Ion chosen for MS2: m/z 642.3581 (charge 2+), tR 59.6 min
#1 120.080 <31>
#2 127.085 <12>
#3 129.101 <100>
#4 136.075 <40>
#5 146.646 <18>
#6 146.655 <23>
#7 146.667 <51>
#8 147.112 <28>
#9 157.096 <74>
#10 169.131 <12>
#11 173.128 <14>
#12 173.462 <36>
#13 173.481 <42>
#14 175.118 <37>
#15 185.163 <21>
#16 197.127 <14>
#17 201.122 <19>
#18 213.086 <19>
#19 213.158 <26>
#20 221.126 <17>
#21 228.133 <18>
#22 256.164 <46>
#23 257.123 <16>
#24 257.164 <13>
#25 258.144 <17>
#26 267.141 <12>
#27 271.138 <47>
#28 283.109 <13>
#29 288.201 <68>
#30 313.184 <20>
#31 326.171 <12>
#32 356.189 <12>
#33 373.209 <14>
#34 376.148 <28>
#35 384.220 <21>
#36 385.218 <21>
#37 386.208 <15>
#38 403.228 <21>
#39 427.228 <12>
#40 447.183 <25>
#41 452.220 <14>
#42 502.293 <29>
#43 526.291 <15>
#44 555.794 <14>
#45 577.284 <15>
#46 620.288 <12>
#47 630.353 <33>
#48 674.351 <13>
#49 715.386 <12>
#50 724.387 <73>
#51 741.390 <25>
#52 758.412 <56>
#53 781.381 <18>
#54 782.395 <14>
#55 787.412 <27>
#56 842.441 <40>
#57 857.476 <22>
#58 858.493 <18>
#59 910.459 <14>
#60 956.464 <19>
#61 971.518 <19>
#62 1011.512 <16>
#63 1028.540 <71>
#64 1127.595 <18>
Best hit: [Carbamyl]-LVGNVQQVQQK
Probability: 85%
Calculated monoisotopic mass: 1282.6993 Da | Precursor mass error: +1.8 ppm | Explained intensity: 42% | Taxon: Labeo rohita | Observed mass: 1282.702 Da | Order not fixed by the main ion series: none
Ion assignments:
  129.10 a1
  147.11 y1
  157.10 b1
  256.16 b2
  258.14 y2-NH3
  271.14 internal VGN
  313.18 b3
  356.19 internal VQQ
  385.22 y3-H2O
  403.23 y3
  427.23 b4
  502.29 y4
  526.29 b5
  555.79 y10-NH3++
  630.35 y5
  741.39 y6-NH3
  758.41 y6
  857.48 y7
  971.52 y8
  1011.51 y9-NH3
  1028.54 y9
  1127.60 y10

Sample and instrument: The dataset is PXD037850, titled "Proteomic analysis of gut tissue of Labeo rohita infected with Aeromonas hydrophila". This one is from Labeo rohita. Recorded for this sample: material: intestine tissue; treatment: vehicle (PBS injection); time: 48 hours post infection. Enzyme used for proteolysis: trypsin. The instrument in this experiment was Orbitrap Fusion; ions were fragmented by HCD.